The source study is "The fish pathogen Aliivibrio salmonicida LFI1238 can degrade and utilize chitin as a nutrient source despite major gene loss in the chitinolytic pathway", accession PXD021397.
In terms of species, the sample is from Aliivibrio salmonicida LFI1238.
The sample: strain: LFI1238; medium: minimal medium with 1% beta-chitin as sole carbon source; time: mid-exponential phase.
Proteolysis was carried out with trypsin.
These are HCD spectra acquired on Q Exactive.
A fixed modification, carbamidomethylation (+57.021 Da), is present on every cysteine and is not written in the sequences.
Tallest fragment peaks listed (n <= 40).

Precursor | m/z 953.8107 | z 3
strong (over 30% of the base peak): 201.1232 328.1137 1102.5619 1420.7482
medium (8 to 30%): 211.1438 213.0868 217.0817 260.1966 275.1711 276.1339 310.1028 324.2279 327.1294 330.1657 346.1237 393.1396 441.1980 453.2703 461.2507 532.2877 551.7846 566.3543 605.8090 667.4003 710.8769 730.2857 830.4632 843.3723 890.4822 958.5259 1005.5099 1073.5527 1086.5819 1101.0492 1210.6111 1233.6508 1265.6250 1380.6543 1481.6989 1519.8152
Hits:
#1 TVEDTLYNDAAFVPLHWQNLAWGAK (90%)
Theoretical neutral mass: 2858.4028 Da
Bond coverage: 10 of 24
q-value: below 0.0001
Organism: Aliivibrio salmonicida
Observed mass: 2858.410 Da
Order not fixed by the main ion series: T1-V2, D4-L6, Y7-F12, P14-L15, W17-L20, G23-K25
What each peak is: y3 (275.1711), y4 (461.2507), y5 (532.2877), y9 (1073.5527), y10 (1210.6111), y10 2+ (605.8090), y12 (1420.7482), y12 2+ (710.8769), y13 (1519.8152), y19 2+ (1101.0492), y22 2+ (1265.6250), b2 (201.1232), b3 (330.1657), int. EDT-H2O (328.1137), int. EDT (346.1237), int. YND (393.1396)